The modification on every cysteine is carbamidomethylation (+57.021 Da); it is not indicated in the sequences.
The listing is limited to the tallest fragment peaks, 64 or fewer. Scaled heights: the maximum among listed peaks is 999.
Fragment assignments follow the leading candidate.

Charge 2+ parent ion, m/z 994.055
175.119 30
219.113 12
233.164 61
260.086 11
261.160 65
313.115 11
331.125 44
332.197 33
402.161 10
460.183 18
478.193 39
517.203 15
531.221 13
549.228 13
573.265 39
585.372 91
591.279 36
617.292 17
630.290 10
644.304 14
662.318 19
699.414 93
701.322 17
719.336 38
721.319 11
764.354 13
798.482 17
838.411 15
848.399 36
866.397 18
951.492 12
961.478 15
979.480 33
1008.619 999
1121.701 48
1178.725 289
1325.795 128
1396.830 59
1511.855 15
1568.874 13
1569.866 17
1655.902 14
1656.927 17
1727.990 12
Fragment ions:
175.12: y1
585.37: y5
699.41: y6
798.48: y7
1008.62: y9
1121.70: y10
1178.73: y11
1325.80: y12
1396.83: y13
1511.86: y14
1568.87: y15
1655.90: y16
261.16: b2
332.20: b3
591.28: b6
662.32: b7
866.40: b9
979.48: b10
573.27: b6-H2O
644.30: b7-H2O
848.40: b9-H2O
961.48: b10-H2O
233.16: a2
838.41: a9
951.49: a10
219.11: int FA
260.09: int SGD
331.13: int ASGD
1569.87: y15 13C
Suggested sequence: LFASGDAFGIPLVNPLTVR
Assignment confidence: confident, 99%
Elemental formula: C93H147N23O25; Monoisotopic mass: 1986.0938 Da; Intensity explained: 90%; From protein: Group XV phospholipase A2 (NEMVEDRAFT_v1g192479, A7SQQ2); Location: 234-252; Taxon: Nematostella vectensis

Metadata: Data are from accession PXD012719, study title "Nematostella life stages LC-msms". The sample under study is from Nematostella vectensis. Digestion of the proteins employed trypsin. MS instrument: Q Exactive | fragmentation: HCD.